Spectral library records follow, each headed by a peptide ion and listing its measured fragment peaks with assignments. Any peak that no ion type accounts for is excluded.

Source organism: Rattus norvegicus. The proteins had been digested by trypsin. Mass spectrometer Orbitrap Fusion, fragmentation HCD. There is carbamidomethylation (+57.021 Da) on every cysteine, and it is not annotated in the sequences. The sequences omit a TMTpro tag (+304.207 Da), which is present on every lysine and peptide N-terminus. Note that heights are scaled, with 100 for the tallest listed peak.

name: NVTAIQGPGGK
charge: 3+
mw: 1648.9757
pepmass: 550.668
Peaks
155.082 / 18% int. GP;
158.093 / 2% int. QG-CO;
186.088 / 7% int. QG;
212.103 / 8% int. GPG;
242.150 / 6% int. IQ;
305.215 / 12% intact tag;
331.712 / 33% y4^2+;
360.222 / 2% y5^2+;
391.263 / 2% a1;
419.258 / 53% b1;
451.320 / 16% y1;
490.332 / 14% a2;
508.343 / 32% y2;
518.327 / 41% b2;
565.364 / 82% y3;
591.379 / 2% a3;
601.364 / 35% b3-H2O;
619.375 / 59% b3;
662.417 / 49% y4;
672.401 / 22% b4-H2O;
690.412 / 100% b4;
719.438 / 24% y5;
775.500 / 4% a5;
803.497 / 15% b5;
830.469 / 3% y6-NH3;
931.555 / 4% b6;
988.574 / 2% b7;
989.578 / 2% b7 M+1
Certainty: 0.99

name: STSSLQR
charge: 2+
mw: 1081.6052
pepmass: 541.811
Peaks
158.093 / 23% y1-NH3;
175.119 / 100% y1;
286.151 / 16% y2-NH3;
303.178 / 9% y2;
305.215 / 9% intact tag;
392.247 / 9% b1;
399.235 / 6% y3-NH3;
416.263 / 3% y3;
493.295 / 8% b2;
503.294 / 3% y4;
552.332 / 3% a3;
562.318 / 3% b3-H2O;
580.327 / 13% b3;
590.327 / 8% y5;
639.364 / 8% a4;
649.349 / 17% b4-H2O;
667.360 / 37% b4;
691.373 / 3% y6;
752.449 / 7% a5;
780.443 / 11% b5
Certainty: 0.99

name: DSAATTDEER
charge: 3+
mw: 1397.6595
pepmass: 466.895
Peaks
157.109 / 4% y1-H2O;
158.093 / 30% y1-NH3;
175.119 / 89% y1;
199.072 / 5% int. TD-H2O;
217.082 / 19% int. TD;
245.077 / 10% int. DE;
287.136 / 10% y2-NH3;
304.162 / 49% y2;
305.215 / 18% intact tag;
392.248 / 30% a1;
415.195 / 11% y3-H2O;
420.242 / 67% b1;
433.205 / 55% y3;
479.279 / 20% a2;
489.264 / 30% b2-H2O;
507.275 / 100% b2;
531.205 / 4% y4-NH3;
548.232 / 48% y4;
550.317 / 38% a3;
560.302 / 18% b3-H2O;
578.312 / 96% b3;
621.354 / 13% a4;
631.267 / 4% y5-H2O;
649.281 / 40% y5;
649.349 / 27% b4;
750.327 / 27% y6;
803.353 / 12% y7-H2O;
821.365 / 5% y7
Certainty: 0.99

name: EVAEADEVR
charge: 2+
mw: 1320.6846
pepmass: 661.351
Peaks
158.093 / 26% y1-NH3;
175.119 / 95% y1;
187.072 / 5% int. AD;
201.088 / 6% int. AE;
245.077 / 5% int. DE;
257.161 / 18% y2-NH3;
272.124 / 5% int. AEA;
274.188 / 100% y2;
300.155 / 6% int. VAE;
316.115 / 11% int. EAD;
385.221 / 8% y3-H2O;
403.231 / 78% y3;
406.264 / 6% a1;
434.258 / 36% b1;
533.327 / 18% b2;
589.296 / 29% y5;
604.363 / 20% b3;
733.405 / 18% b4;
789.376 / 7% y7;
888.442 / 26% y8;
919.470 / 22% b6;
1048.511 / 7% b7
Certainty: 0.99

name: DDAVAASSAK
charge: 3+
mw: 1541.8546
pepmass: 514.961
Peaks
141.066 / 2% int. AS-H2O;
143.082 / 4% int. AA;
147.077 / 4% int. SS-CO;
157.061 / 4% int. SS-H2O;
159.077 / 5% int. AS;
175.072 / 3% int. SS;
187.072 / 1% int. DA;
212.104 / 4% int. AAS-H2O;
230.114 / 2% int. AAS;
305.215 / 12% intact tag;
420.242 / 6% b1;
451.321 / 45% y1;
522.358 / 25% y2;
535.269 / 37% b2;
578.312 / 7% a3;
606.307 / 100% b3;
609.391 / 11% y3;
677.379 / 9% a4;
696.423 / 8% y4;
705.375 / 50% b4;
767.459 / 2% y5;
776.412 / 12% b5;
916.470 / 1% b7-H2O
Certainty: 0.99

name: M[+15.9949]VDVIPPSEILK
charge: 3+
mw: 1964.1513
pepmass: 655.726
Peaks
157.098 / 4% int. PS-CO;
167.082 / 4% int. PS-H2O;
167.118 / 5% int. PP-CO;
185.093 / 17% int. PS;
195.113 / 5% int. PP;
282.145 / 8% int. PPS;
296.125 / 15% int. PSE-H2O;
305.215 / 14% intact tag;
314.135 / 21% int. PSE;
411.188 / 41% int. PPSE;
427.220 / 14% int. PSEI;
433.311 / 4% y1-H2O;
451.321 / 100% y1;
452.251 / 29% b1;
524.273 / 15% int. PPSEI;
544.339 / 38% y7^2+;
551.320 / 5% b2;
564.406 / 82% y2;
602.349 / 63% b3-CH4SO;
666.347 / 86% b3;
677.490 / 17% y3;
701.417 / 51% b4-CH4SO;
737.420 / 16% a4;
765.415 / 81% b4;
806.533 / 8% y4;
814.500 / 21% b5-CH4SO;
878.498 / 33% b5;
893.564 / 17% y5;
990.616 / 9% y6;
1087.667 / 4% y7
Certainty: 0.99